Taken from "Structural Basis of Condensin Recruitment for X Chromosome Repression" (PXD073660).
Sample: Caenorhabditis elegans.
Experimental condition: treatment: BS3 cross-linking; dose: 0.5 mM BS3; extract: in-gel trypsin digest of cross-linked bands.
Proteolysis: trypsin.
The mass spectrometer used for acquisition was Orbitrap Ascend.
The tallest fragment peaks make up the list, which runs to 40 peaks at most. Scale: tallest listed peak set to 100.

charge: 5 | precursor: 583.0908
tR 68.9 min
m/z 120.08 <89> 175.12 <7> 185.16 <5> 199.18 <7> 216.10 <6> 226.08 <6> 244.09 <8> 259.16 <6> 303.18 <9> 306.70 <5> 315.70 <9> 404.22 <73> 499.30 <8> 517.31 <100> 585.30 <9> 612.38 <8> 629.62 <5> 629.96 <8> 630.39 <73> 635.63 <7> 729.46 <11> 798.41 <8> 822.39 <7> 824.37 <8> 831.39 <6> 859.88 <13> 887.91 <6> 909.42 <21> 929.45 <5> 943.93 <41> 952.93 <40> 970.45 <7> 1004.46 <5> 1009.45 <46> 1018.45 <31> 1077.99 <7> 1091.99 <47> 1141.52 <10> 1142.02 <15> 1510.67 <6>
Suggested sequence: NESGEDHSVDVELVHAVSMFVILTQR
Estimated confidence: confident, 99%
Modified residues: none
Cleavages seen: 13 of 25
Protein: Condensin complex subunit 1 (dpy-28, Q9U2M1)
Taxon: Caenorhabditis elegans
Measured neutral mass: 2910.418 Da
Order taken from the database: N1-E2, S3-V14
Fragment assignments: [(120.08, "imm F"), (175.12, "y(1)"), (216.10, "a(2)"), (226.08, "b(2)-H2O"), (244.09, "b(2)"), (259.16, "y(4)++"), (303.18, "y(2)"), (306.70, "y(5)-H2O++"), (315.70, "y(5)++"), (404.22, "y(3)"), (499.30, "y(4)-H2O"), (517.31, "y(4)"), (612.38, "y(5)-H2O"), (630.39, "y(5)"), (635.63, "b(18)+++"), (729.46, "y(6)"), (824.37, "b(15)++"), (859.88, "b(16)++"), (909.42, "b(17)++"), (943.93, "b(18)-H2O++"), (952.93, "b(18)++"), (1009.45, "b(19)-H2O++"), (1018.45, "b(19)++"), (1091.99, "b(20)++"), (1141.52, "b(21)++"), (1142.02, "b(21)++ 13C"), (1510.67, "b(14)")]